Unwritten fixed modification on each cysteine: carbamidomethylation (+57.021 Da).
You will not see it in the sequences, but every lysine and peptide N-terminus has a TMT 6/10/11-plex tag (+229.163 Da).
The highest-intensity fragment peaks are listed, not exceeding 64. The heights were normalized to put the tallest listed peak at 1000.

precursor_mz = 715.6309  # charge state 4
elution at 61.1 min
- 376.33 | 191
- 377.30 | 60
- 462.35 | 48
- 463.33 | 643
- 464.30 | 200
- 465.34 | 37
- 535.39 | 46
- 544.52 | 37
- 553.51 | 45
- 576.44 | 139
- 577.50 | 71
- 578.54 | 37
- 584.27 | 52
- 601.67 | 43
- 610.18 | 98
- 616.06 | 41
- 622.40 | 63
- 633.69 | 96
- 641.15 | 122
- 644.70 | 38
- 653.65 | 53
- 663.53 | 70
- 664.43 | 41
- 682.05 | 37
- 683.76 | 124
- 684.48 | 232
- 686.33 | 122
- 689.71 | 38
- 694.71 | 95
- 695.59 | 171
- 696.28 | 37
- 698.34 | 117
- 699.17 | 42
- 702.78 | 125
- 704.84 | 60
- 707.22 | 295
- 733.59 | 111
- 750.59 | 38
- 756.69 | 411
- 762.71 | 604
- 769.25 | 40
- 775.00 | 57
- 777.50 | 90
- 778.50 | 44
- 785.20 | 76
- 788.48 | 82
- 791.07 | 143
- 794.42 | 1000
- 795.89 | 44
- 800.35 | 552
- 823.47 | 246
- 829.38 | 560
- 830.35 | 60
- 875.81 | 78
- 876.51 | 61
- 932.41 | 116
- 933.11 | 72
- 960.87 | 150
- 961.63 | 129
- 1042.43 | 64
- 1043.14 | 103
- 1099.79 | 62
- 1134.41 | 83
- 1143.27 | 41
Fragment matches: 463.33 (y2), 464.30 (y2 iso1), 376.33 (y1), 960.87 (b17(2+)), 576.44 (y3), 932.41 (b16(2+)), 1043.14 (y18(2+)), 610.18 (b9(2+)), 777.50 (y5), 663.53 (y4), 377.30 (y1 iso1), 778.50 (y5 iso1), 682.05 (b11(2+))
Call: HAHLSQTTLSGGQSDLGYNSLSK (confidence 99%)
Calculated mass: 2858.4928 Da | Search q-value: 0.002 | Source protein: C-myc promoter-binding protein (DENND4A, Q7Z401) | Protein positions: 891-913 | Organism: Homo sapiens | Precursor neutral mass: 2858.494 Da | Residues whose order the peaks leave open: H1-S5, Q6-L9, S10-G11, G12-L16

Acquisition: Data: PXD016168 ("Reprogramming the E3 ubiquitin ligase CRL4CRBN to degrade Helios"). Sample organism: Homo sapiens. Sample details: run type: fraction series; strain: Jurkat; material: cells; health: T-cell acute lymphoblastic leukemia cell line; time: 4 hours; tmt channels: vehicle (DMSO) x3, ALV1 1 µM, ALV2 1 µM; fraction: 17. Enzymatic digestion was performed using trypsin. The spectra come from Orbitrap Fusion Lumos, and fragmentation was by CID. Fragment m/z values are accurate only to about 0.5.